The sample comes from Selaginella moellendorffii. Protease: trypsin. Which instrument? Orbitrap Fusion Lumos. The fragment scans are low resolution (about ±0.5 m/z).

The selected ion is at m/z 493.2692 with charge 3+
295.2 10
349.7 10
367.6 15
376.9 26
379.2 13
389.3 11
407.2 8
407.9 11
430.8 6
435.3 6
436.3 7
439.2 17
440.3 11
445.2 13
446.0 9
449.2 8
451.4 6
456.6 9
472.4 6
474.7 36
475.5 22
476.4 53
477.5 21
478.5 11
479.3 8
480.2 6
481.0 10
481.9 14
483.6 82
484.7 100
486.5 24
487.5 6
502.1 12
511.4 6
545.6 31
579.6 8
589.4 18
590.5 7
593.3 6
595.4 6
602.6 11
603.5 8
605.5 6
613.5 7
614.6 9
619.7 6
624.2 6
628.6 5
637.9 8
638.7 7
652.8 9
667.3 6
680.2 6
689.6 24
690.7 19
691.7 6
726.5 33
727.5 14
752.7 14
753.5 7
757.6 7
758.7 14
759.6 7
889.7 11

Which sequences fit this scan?
KEEEPIYLSITR
Estimated probability: 99%
Other possibilities: none found

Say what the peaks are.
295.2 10 y5^2+
349.7 10 ?
367.6 15 ?
376.9 26 y6^2+
379.2 13 ?
389.3 11 y3
407.2 8 ?
407.9 11 ?
430.8 6 ?
435.3 6 ?
436.3 7 ?
439.2 17 ?
440.3 11 ?
445.2 13 ?
446.0 9 ?
449.2 8 ?
451.4 6 ?
456.6 9 ?
472.4 6 ?
474.7 36 ?
475.5 22 ?
476.4 53 y4
477.5 21 y4 M+1
478.5 11 ?
479.3 8 ?
480.2 6 ?
481.0 10 ?
481.9 14 y8^2+
483.6 82 ?
484.7 100 ?
486.5 24 ?
487.5 6 ?
502.1 12 b8^2+
511.4 6 ?
545.6 31 b9^2+
579.6 8 ?
589.4 18 y5
590.5 7 y5 M+1
593.3 6 ?
595.4 6 b5-H2O
602.6 11 ?
603.5 8 ?
605.5 6 ?
613.5 7 b5
614.6 9 ?
619.7 6 ?
624.2 6 ?
628.6 5 ?
637.9 8 ?
638.7 7 ?
652.8 9 ?
667.3 6 ?
680.2 6 ?
689.6 24 ?
690.7 19 ?
691.7 6 ?
726.5 33 b6
727.5 14 b6 M+1
752.7 14 y6
753.5 7 y6 M+1
757.6 7 ?
758.7 14 ?
759.6 7 ?
889.7 11 ?

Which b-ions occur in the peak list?
b5, b6, b8 and b9.

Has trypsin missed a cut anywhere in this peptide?
The count is 1, after K1.

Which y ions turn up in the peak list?
y3, y4, y5, y6 and y8.

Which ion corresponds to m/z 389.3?
The signal at m/z 389.3 corresponds to y3, namely the last 3 residues (ITR), charge 1+.